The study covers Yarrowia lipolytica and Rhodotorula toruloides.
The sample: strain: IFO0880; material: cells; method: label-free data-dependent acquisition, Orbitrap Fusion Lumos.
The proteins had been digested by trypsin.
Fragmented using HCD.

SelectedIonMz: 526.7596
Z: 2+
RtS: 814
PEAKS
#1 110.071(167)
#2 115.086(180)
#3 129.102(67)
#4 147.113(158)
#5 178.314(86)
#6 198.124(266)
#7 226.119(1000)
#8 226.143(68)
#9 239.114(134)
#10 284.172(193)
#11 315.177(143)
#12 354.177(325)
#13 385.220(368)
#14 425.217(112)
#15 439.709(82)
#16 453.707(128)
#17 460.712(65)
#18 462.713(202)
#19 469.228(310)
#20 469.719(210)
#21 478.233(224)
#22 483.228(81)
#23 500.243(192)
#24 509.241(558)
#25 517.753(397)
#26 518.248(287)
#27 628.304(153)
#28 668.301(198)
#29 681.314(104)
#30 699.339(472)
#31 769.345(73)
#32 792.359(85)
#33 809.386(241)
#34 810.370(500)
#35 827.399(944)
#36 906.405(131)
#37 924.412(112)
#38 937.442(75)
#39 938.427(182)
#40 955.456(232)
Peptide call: PQQAQDTHK 99%
Modifications: none | Theoretical neutral mass: 1051.5047 Da | Mass error: -0.0 ppm | Share of listed intensity explained: 81% | Cleavages seen: 8 of 8 | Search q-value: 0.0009 | Observed mass: 1051.505 Da | Residues the ladder does not order: none
Fragment matches:
mz,ion
147.113,y1
284.172,y2
385.220,y3
500.243,y4
628.304,y5
699.339,y6
827.399,y7
955.456,y8
478.233,y8++
226.119,b2
354.177,b3
425.217,b4
668.301,b6
769.345,b7
906.405,b8
453.707,b8++
129.102,y1-H2O
809.386,y7-H2O
810.370,y7-NH3
937.442,y8-H2O
938.427,y8-NH3
469.228,y8-H2O++
469.719,y8-NH3++
198.124,a2
517.753,precursor-H2O++
518.248,precursor-NH3++
239.114,TH internal
110.071,Imm-H